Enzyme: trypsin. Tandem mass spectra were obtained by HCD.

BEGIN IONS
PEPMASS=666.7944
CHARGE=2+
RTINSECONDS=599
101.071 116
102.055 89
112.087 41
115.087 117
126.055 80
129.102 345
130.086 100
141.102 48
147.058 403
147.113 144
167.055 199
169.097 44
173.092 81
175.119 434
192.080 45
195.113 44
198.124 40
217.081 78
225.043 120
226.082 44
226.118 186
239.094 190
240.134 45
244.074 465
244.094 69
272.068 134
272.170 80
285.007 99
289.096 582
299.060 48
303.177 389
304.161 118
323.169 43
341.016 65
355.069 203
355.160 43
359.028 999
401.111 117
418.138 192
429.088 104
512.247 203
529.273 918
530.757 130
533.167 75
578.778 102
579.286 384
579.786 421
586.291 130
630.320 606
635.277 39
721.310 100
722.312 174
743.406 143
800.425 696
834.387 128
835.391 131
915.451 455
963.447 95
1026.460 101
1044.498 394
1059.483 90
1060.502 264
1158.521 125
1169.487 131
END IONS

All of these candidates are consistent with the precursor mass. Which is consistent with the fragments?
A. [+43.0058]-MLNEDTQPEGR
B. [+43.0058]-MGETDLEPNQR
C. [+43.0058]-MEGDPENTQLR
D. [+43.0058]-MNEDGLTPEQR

D: [+43.0058]-MNEDGLTPEQR. Matched fragment ions of the b and y series: 3 for A, 3 for B, 2 for C and 11 for D.

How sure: 0.99
Explained peaks:
imm Q: 101.07
imm E: 102.06
imm R-NH3: 112.09
a1: 147.06
y1: 175.12
int NE-H2O: 226.08
int NE: 244.09
b2-NH3: 272.07
b2: 289.10
y2: 303.18
int PEQ: 355.16
b3-NH3: 401.11
b3: 418.14
y4-NH3: 512.25
y4: 529.27
b4: 533.17
y5: 630.32
y6: 743.41
y7: 800.43
y8: 915.45
y9: 1044.50